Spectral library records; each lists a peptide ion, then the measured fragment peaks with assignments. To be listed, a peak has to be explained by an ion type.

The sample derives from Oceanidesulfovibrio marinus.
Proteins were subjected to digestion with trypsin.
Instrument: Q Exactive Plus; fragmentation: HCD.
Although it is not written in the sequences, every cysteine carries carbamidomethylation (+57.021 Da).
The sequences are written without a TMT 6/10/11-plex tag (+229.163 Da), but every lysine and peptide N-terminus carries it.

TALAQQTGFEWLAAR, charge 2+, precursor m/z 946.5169
(158.092, 0.079) = y1-NH3; (159.091, 0.416) = immonium W; (175.119, 0.821) = y1; (229.129, 0.101) = y2-NH3; (230.170, 0.938) = intact tag;
(246.156, 0.111) = y2; (300.167, 0.145) = y3-NH3; (303.222, 0.205) = a1; (317.193, 0.236) = y3; (331.217, 0.810) = b1;
(374.259, 0.172) = a2; (384.243, 0.074) = b2-H2O; (402.254, 1.000) = b2; (430.276, 0.146) = y4; (487.343, 0.193) = a3;
(515.338, 0.996) = b3; (558.381, 0.084) = a4; (586.375, 0.672) = b4; (616.355, 0.499) = y5; (686.439, 0.067) = a5;
(714.434, 0.411) = b5; (745.396, 0.092) = y6; (842.495, 0.341) = b6; (937.513, 0.472) = prec-H2O²⁺; (938.007, 0.746) = prec-NH3²⁺;
(943.539, 0.147) = b7; (949.486, 0.227) = y8; (1000.563, 0.088) = b8; (1050.536, 0.267) = y9; (1147.631, 0.089) = b9;
(1178.593, 0.219) = y10; (1276.673, 0.361) = b10; (1289.632, 0.107) = y11-NH3; (1306.655, 0.313) = y11; (1377.692, 0.457) = y12;
(1462.763, 0.097) = b11; (1490.772, 0.222) = y13; (1561.812, 0.232) = y14; (1575.837, 0.080) = b12; (1717.901, 0.082) = b14
How sure: near certain, 99%

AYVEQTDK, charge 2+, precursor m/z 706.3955
(101.071, 0.026) = immonium Q; (230.170, 0.882) = intact tag; (273.212, 0.174) = a1; (301.207, 0.448) = b1; (376.275, 1.000) = y1;
(436.276, 0.081) = a2; (464.270, 0.343) = b2; (491.302, 0.110) = y2; (535.343, 0.079) = a3; (563.338, 0.241) = b3;
(592.350, 0.172) = y3; (664.387, 0.025) = a4; (692.381, 0.226) = b4; (697.391, 0.151) = prec-H2O²⁺; (697.884, 0.155) = prec-NH3²⁺;
(702.396, 0.028) = y4-H2O; (720.408, 0.171) = y4; (820.440, 0.107) = b5; (831.440, 0.029) = y5-H2O; (849.450, 0.238) = y5;
(921.482, 0.079) = b6; (948.519, 0.153) = y6; (1036.515, 0.356) = b7; (1111.581, 0.164) = y7
How sure: near certain, 99%

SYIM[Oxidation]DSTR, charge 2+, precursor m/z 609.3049
(112.087, 0.010) = immonium R-NH3; (136.076, 0.036) = immonium Y; (158.092, 0.022) = y1-NH3; (175.119, 0.084) = y1; (230.170, 0.067) = intact tag;
(259.139, 0.031) = y2-NH3; (317.201, 0.022) = b1; (363.198, 0.152) = y3; (452.270, 0.025) = a2; (480.266, 0.017) = b2;
(565.354, 0.040) = a3; (577.306, 1.000) = prec-CH4SO²⁺; (593.348, 0.025) = b3; (600.299, 0.012) = prec-H2O²⁺; (791.413, 0.073) = b5-CH4SO;
(855.412, 0.022) = b5
How sure: near certain, 99%

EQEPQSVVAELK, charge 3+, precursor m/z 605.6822
(102.055, 0.104) = immonium E; (230.170, 0.304) = intact tag; (376.275, 1.000) = y1; (487.270, 0.075) = b2; (489.359, 0.403) = y2;
(616.311, 0.659) = b3; (618.402, 0.489) = y3; (689.439, 0.509) = y4; (788.508, 0.267) = y5; (910.447, 0.286) = b6-H2O;
(928.457, 0.149) = b6; (1027.526, 0.116) = b7
How sure: near certain, 99%